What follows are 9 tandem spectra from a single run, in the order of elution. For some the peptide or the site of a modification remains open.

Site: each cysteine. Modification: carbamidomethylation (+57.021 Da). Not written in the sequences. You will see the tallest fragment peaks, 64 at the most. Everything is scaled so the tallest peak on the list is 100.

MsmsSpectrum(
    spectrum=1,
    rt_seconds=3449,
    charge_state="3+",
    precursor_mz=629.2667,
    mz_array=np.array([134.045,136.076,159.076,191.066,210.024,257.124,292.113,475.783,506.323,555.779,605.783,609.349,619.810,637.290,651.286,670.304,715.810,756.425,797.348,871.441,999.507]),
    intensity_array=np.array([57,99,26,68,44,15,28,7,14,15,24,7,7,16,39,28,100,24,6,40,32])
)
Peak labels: 134.05 -> y1 | 191.07 -> y2 | 292.11 -> y3 | 506.32 -> b4 | 651.29 -> b11 2+ | 715.81 -> b12 2+ | 797.35 -> b13 2+ | 159.08 -> int(TG) | 136.08 -> Y immonium
Candidate: VRIHETCTSGCEYTGD with an M+1 precursor
Certainty: 90%
Close rivals: none in contention
Modifications: only the fixed ones
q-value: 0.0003

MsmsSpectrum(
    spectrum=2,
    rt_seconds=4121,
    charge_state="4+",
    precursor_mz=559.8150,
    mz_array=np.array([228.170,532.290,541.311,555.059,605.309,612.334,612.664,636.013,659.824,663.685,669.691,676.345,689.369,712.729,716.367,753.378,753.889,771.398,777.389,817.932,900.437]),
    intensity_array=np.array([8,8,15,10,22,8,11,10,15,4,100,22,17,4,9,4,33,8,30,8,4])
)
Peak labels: 532.29 -> y8 2+ | 689.37 -> y11 2+ | 753.89 -> y12 2+ | 817.93 -> y13 2+ | 612.33 -> y15 3+ | 636.01 -> y16 3+ | 669.69 -> y17 3+ | 228.17 -> b2 | 555.06 -> precursor-NH3 4+ | 612.66 -> y15 3+ M+1
Candidate: VKTASLKEGEKPVFYRPER with an M+2 precursor
Certainty: 90%
Close rivals: none in contention
Modifications: none
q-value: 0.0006

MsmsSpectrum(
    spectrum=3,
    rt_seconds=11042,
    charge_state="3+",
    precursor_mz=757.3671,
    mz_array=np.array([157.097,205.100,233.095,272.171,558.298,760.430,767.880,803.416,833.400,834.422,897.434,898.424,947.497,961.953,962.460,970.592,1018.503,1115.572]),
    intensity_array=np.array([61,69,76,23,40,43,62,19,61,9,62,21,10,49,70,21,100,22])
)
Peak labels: 833.40 -> y14 2+ | 897.43 -> y15 2+ | 961.95 -> y16 2+ | 1018.50 -> y17 2+ | 233.10 -> b2 | 205.10 -> a2 | 962.46 -> y16 2+ M+1
Candidate: TMLEQM[+15.9949]SQCLATGDRIEIR with an M+2 precursor
Certainty: 60%
Close rivals: something unlisted 40%

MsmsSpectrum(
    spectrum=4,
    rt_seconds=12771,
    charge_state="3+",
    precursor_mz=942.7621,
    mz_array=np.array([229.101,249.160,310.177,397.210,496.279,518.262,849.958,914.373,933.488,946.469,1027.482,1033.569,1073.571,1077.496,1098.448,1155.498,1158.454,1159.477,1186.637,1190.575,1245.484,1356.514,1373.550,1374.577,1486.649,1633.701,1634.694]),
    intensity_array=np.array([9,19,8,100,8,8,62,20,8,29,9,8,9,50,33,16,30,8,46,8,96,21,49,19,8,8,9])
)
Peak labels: 310.18 -> y2 | 397.21 -> y3 | 496.28 -> y4 | 1158.45 -> y9 | 1245.48 -> y10 | 1634.69 -> y13 | 946.47 -> b9 | 1077.50 -> b10 | 1190.58 -> b11 | 1356.51 -> y11-H2O | 249.16 -> a2
Candidate: IYANEGVAQMLFLESDEECEVSYK with an M+2 precursor
Certainty: 90%
Close rivals: none in contention
Modifications: only the fixed ones
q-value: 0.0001

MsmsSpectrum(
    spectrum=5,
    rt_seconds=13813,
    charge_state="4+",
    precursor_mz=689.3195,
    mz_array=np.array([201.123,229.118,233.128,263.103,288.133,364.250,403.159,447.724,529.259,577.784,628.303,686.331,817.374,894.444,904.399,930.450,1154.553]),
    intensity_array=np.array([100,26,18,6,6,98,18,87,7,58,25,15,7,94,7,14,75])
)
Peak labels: 894.44 -> y8 | 447.72 -> y8 2+ | 529.26 -> y9 2+ | 1154.55 -> y10 | 577.78 -> y10 2+ | 628.30 -> y11 2+ | 229.12 -> b2 | 686.33 -> b7 | 201.12 -> a2 | 263.10 -> int(FD)
Candidate: DLGSDVVM[+15.9949]IFDECTPYPAEHDVAR with an M+2 precursor
Certainty: 90%
Close rivals: none in contention
Modifications: oxidation on M8
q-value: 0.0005

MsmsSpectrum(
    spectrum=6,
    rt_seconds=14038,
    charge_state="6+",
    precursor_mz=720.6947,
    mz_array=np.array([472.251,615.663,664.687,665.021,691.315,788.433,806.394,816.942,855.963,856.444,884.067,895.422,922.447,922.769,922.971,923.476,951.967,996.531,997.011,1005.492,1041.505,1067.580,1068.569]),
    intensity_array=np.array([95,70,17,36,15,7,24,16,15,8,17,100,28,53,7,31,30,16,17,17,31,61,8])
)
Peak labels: 472.25 -> y4 | 1067.58 -> y11 | 1005.49 -> y18 2+ | 691.32 -> b6 | 788.43 -> b14 2+ | 816.94 -> b15 2+ | 922.97 -> b17 2+ | 615.66 -> b17 3+ | 664.69 -> b18 3+ | 895.42 -> b24 3+ | 856.44 -> b16-H2O 2+ | 665.02 -> b18 3+ M+1 | 923.48 -> b17 2+ M+1
Candidate: NRHPADGKQPITIFGPDFPFAFDDWLEHPAGLGSIPAER with an M+3 precursor
Certainty: 50%
Close rivals: N[+0.9840]RHPADGKKPITIFGPDFPFAFDDWLEHPAGLGSIPAER with an M+2 precursor 5%; NRHPADGKKPITIFGPDFPFAFDDWLEHPAGLGSIPAER with an M+3 precursor 5%; something unlisted 40%

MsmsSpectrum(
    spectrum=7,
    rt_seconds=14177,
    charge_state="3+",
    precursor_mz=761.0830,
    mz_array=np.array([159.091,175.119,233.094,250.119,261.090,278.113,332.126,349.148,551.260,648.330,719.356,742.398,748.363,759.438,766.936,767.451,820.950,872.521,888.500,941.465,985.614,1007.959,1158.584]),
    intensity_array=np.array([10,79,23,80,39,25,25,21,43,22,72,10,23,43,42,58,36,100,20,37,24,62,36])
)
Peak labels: 175.12 -> y1 | 759.44 -> y7 | 872.52 -> y8 | 985.61 -> y9 | 766.94 -> y14 2+ | 888.50 -> y16 2+ | 278.11 -> b2 | 349.15 -> b3 | 748.36 -> b7 | 1158.58 -> b11 | 648.33 -> b12 2+ | 742.40 -> y7-NH3 | 261.09 -> b2-NH3 | 332.13 -> b3-NH3 | 250.12 -> a2
Candidate: NYAGVKDPVVDHLLDTLLAAR with an M+1 precursor
Certainty: 90%
Close rivals: none in contention
Modifications: none
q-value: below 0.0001

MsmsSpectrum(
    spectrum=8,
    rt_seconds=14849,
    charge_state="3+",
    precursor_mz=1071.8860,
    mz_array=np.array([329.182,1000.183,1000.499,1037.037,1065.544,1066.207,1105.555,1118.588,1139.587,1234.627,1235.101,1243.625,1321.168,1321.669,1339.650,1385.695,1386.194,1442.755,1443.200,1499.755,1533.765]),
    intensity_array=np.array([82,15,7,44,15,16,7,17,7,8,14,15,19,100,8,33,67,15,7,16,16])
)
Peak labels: 1118.59 -> y9 | 1533.77 -> y13 | 1037.04 -> y18 2+ | 1105.56 -> y19 2+ | 1321.17 -> y23 2+ | 1385.70 -> y24 2+ | 329.18 -> b3 | 1139.59 -> b10 | 1234.63 -> y21-NH3 2+ | 1065.54 -> precursor-NH3 3+ | 1321.67 -> y23 2+ M+1 | 1386.19 -> y24 2+ M+1
Candidate: TLNIEGVQFHPESILTEQGHELFANFLK with an M+2 precursor
Certainty: 85%
Close rivals: TLNIEGVQ[+0.9840]FHPESILTEQGHELFANFLK with an M+1 precursor 5%
A deamidated peptide is hard to tell from a heavier isotope of the unmodified one.
Modifications: none
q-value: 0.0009

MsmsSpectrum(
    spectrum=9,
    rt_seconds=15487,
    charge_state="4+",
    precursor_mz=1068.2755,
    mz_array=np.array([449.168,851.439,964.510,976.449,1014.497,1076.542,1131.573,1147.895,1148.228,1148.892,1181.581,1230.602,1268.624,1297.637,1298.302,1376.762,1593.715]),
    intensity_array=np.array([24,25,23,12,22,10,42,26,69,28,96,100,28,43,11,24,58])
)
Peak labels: 851.44 -> y7 | 964.51 -> y8 | 1376.76 -> y12 | 1147.90 -> y32 3+ | 1181.58 -> y33 3+ | 1230.60 -> y34 3+ | 449.17 -> b4-H2O | 1148.23 -> y32 3+ M+1
Candidate: SEYSLFTSESVSEGHPDKIADQISDAVLDAIIAQDKYAR with an M+1 precursor
Certainty: 60%
Close rivals: something unlisted 40%

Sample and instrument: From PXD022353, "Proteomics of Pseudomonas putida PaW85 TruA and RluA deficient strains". Sample: Pseudomonas putida KT2440. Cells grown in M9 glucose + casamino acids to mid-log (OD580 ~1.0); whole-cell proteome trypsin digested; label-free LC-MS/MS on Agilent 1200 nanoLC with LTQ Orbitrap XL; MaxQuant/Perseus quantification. Conditions of this sample: strain: PaW85 (KT2440 isogenic); material: whole cells; genotype: wild type; medium: M9 glucose + casamino acids; time: mid-log phase. Digestion enzyme: trypsin. Recorded on LTQ Orbitrap XL.